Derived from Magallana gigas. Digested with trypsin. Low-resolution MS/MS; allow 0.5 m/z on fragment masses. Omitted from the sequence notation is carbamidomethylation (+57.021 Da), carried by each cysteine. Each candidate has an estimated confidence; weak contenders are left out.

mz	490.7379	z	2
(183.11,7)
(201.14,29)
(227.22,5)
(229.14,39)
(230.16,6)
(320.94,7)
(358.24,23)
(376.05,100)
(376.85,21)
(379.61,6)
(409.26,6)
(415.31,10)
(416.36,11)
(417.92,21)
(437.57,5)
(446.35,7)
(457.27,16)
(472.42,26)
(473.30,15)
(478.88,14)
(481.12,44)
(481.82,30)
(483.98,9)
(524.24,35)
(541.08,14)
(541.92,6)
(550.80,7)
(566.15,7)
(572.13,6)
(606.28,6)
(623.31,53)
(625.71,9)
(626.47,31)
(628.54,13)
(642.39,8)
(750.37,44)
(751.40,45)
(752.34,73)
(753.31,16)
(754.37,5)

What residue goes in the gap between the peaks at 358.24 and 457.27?
The distance between the peaks is 99.03, which fits the residue mass of valine (V), 99.07.

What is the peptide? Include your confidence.
DLEVDYAR
Confidence in the match: confident

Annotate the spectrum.
201.14 a2; 229.14 b2; 358.24 b3; 409.26 y3; 457.27 b4; 481.82 precursor-H2O^2+; 524.24 y4; 572.13 b5; 606.28 y5-NH3; 623.31 y5; 752.34 y6; 753.31 y6 M+1

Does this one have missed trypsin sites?
There are none.

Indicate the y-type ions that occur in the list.
y3, y4, y5 and y6.

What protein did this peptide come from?
Plexin-A2 (A0A8W8LSA4), residues 1281 to 1288; the same sequence is also encoded elsewhere (other genes: 1).